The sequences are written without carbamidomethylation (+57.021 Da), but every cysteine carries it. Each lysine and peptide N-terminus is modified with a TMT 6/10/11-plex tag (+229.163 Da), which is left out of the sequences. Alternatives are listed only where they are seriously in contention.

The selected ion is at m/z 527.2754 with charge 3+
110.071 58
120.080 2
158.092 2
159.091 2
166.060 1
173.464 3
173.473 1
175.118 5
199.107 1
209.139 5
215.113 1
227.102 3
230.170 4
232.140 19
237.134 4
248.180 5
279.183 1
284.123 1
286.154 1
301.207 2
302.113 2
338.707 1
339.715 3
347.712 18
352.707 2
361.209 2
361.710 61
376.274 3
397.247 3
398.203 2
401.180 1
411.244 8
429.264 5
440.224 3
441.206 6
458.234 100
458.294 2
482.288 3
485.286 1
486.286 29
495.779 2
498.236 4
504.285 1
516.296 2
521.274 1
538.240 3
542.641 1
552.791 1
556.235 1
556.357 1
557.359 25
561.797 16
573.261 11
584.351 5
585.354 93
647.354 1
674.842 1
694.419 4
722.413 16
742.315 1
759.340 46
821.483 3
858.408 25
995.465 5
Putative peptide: AQGVHVWDPEGR
Estimated probability: 99%
Elemental formula: C67[13C]4H107N20[15N]O20 | Mass error: -3.9 ppm | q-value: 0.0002 | From protein: Ornithine aminotransferase (CTHT_0070940, G0SFI4) | Position in protein: 52-63 | Taxon: Chaetomium thermophilum | Neutral mass: 1578.804 Da
Peak assignments: 458.234 (y4), 585.354 (b4), 361.710 (b5²⁺), 110.071 (Imm-H), 759.340 (y6), 486.286 (b3), 557.359 (a4), 858.408 (y7), 232.140 (y2), 561.797 (b8²⁺), 722.413 (b5), 573.261 (y5), 411.244 (b6²⁺), 441.206 (y4-NH3), 175.118 (y1), 209.139 (int. VH-CO), 995.465 (y8), 429.264 (b2), 237.134 (int. VH), 230.170 (cleaved tag), 694.419 (a5), 498.236 (y8²⁺), 227.102 (int. PE), 440.224 (y4-H2O), 538.240 (int. HVWD), 821.483 (b6), 301.207 (b1), 159.091 (Imm-W), 458.294 (a3), 302.113 (int. WD), 352.707 (b5-H2O²⁺), 158.092 (y1-NH3), 199.107 (int. PE-CO), 521.274 (parent-H2O³⁺), 215.113 (y2-NH3), 504.285 (b7²⁺), 742.315 (y6-NH3), 286.154 (int. VW), 556.235 (y5-NH3), 401.180 (int. VWD), 284.123 (int. PEG), 674.842 (b10²⁺), 552.791 (b8-H2O²⁺)

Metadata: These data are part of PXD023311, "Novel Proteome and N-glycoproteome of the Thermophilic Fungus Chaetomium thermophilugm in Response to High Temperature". Biological source: Thermochaetoides thermophila. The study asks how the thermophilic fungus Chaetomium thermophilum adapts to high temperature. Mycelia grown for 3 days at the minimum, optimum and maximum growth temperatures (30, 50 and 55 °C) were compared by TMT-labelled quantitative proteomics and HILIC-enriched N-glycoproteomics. The peptides result from digestion with trypsin. For these measurements the instrument was Q Exactive Plus and fragmentation was done by HCD.